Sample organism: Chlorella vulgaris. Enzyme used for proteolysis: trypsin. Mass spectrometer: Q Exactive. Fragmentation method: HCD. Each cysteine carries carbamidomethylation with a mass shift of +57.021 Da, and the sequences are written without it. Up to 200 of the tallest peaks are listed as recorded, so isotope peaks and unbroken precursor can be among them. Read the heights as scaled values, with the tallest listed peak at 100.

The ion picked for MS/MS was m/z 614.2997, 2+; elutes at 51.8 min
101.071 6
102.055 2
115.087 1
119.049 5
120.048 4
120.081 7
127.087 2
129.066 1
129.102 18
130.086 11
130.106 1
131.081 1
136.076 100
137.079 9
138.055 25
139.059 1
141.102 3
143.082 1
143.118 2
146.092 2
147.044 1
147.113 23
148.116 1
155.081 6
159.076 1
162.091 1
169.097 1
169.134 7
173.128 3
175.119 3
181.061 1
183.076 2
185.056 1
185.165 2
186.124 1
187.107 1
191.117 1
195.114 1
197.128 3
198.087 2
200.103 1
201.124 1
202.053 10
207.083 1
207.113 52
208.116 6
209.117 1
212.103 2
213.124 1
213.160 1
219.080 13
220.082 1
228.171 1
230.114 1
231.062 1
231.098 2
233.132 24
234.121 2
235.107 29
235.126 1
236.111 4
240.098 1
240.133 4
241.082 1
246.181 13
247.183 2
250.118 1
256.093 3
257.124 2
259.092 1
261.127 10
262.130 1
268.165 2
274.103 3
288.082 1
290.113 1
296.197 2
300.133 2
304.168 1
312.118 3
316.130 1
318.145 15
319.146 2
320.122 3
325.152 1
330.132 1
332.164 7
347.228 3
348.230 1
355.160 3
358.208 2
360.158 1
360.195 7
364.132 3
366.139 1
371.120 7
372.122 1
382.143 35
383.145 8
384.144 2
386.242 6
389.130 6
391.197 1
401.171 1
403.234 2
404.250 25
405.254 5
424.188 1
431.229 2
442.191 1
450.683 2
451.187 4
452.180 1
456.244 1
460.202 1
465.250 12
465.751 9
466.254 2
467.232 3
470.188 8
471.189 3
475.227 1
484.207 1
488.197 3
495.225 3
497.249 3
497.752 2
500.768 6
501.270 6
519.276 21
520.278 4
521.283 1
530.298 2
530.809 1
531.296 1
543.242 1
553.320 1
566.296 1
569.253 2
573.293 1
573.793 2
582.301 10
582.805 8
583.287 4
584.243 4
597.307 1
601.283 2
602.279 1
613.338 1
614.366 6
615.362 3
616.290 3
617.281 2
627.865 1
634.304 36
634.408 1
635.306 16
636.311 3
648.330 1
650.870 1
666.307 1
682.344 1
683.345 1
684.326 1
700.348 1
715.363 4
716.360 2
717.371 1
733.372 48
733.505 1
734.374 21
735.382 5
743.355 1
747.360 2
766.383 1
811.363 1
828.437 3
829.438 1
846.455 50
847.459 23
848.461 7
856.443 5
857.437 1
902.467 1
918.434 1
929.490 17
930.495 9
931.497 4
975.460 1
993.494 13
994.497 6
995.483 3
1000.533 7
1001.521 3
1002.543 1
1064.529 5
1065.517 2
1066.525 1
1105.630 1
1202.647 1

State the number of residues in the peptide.
Its length is 11 residues.

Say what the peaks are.
129.102 -> y1-H2O | 130.086 -> y1-NH3 | 130.106 -> y1-H2O 13C | 131.081 -> int(GT-CO) | 136.076 -> imm. Y | 137.079 -> imm. Y 13C | 147.113 -> y1 | 148.116 -> y1 13C | 159.076 -> int(GT) | 173.128 -> int(TV-CO) | 185.165 -> int(LV-CO) | 201.124 -> int(TV) | 207.113 -> a2 | 208.116 -> a2 13C | 209.117 -> a2 13C2 | 213.160 -> int(LV) | 219.080 -> int(AM[Oxidation]) | 220.082 -> int(AM[Oxidation]) 13C | 228.171 -> y2-H2O | 231.062 -> int(DD) | 233.132 -> int(M[Oxidation]L-CO) | 235.107 -> b2 | 236.111 -> b2 13C | 246.181 -> y2 | 247.183 -> y2 13C | 256.093 -> int(DGT-H2O) | 261.127 -> int(M[Oxidation]L) | 262.130 -> int(M[Oxidation]L) 13C | 274.103 -> int(DGT) | 288.082 -> int(DDG) | 318.145 -> b3-CH4SO | 319.146 -> b3-CH4SO 13C | 330.132 -> int(VDD) | 332.164 -> int(AM[Oxidation]L) | 347.228 -> y3 | 348.230 -> y3 13C | 360.195 -> int(M[Oxidation]LV) | 364.132 -> b3-H2O | 382.143 -> b3 | 383.145 -> b3 13C | 386.242 -> y4-H2O | 389.130 -> int(DDGT) | 404.250 -> y4 | 405.254 -> y4 13C | 431.229 -> b4-CH4SO | 465.250 -> y9-CH4SO 2+ | 465.751 -> y9-CH4SO 2+ 13C | 466.254 -> y9-CH4SO 2+ 13C2 | 467.232 -> a4 | 495.225 -> b4 | 497.249 -> y9 2+ | 497.752 -> y9 2+ 13C | 519.276 -> y5 | 520.278 -> y5 13C | 521.283 -> y5 13C2 | 530.298 -> b5-CH4SO | 531.296 -> b5-CH4SO 13C | 582.301 -> prec-CH4SO 2+ | 582.805 -> prec-CH4SO 2+ 13C | 616.290 -> y6-H2O | 617.281 -> y6-NH3 | 634.304 -> y6 | 635.306 -> y6 13C | 636.311 -> y6 13C2 | 715.363 -> y7-H2O | 716.360 -> y7-H2O 13C | 733.372 -> y7 | 734.374 -> y7 13C | 735.382 -> y7 13C2 | 828.437 -> y8-H2O | 829.438 -> y8-H2O 13C | 846.455 -> y8 | 847.459 -> y8 13C | 848.461 -> y8 13C2 | 929.490 -> y9-CH4SO | 930.495 -> y9-CH4SO 13C | 931.497 -> y9-CH4SO 13C2 | 993.494 -> y9 | 994.497 -> y9 13C | 1000.533 -> y10-CH4SO | 1064.529 -> y10

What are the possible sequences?
YAM[Oxidation]LVDDGTVK
Est. probability: 0.99